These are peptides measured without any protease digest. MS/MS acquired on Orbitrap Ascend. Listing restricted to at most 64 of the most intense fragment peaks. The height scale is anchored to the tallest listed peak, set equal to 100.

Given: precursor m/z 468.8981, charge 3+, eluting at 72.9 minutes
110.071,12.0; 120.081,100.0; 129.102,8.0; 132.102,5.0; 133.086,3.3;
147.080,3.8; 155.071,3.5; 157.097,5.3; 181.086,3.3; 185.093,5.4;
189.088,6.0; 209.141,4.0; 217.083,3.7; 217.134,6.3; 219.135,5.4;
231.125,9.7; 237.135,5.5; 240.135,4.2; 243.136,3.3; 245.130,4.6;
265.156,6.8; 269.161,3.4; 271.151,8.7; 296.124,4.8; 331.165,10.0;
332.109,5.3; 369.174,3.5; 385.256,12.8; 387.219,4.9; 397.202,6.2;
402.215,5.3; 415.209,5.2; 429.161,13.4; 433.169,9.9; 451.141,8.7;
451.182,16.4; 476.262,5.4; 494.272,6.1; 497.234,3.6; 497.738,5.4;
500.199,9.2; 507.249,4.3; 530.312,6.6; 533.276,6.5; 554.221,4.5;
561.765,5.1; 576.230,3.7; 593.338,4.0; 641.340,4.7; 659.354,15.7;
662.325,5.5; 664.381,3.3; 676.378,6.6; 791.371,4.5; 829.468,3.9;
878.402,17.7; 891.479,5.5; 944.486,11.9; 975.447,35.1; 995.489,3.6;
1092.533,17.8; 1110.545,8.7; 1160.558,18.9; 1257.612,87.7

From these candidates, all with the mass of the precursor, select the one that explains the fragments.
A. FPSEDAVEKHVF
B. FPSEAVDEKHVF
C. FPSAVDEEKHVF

A, FPSEDAVEKHVF.

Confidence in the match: 99%
Fragment ions:
m/z 110.071: imm. H
m/z 120.081: imm. F
m/z 157.097: int. PS-28
m/z 185.093: int. PS
m/z 189.088: int. SE-28
m/z 209.141: int. HV-28
m/z 217.083: int. SE
m/z 217.134: a2
m/z 237.135: int. HV
m/z 245.130: b2
m/z 265.156: y2
m/z 332.109: int. SED
m/z 402.215: y3
m/z 429.161: int. PSED
m/z 494.272: int. VEKH
m/z 500.199: int. PSEDA
m/z 530.312: y4
m/z 561.765: b10-18(2+)
m/z 576.230: b5
m/z 641.340: y5-18
m/z 659.354: y5
m/z 829.468: y7
m/z 944.486: y8
m/z 1160.558: y10
m/z 1257.612: y11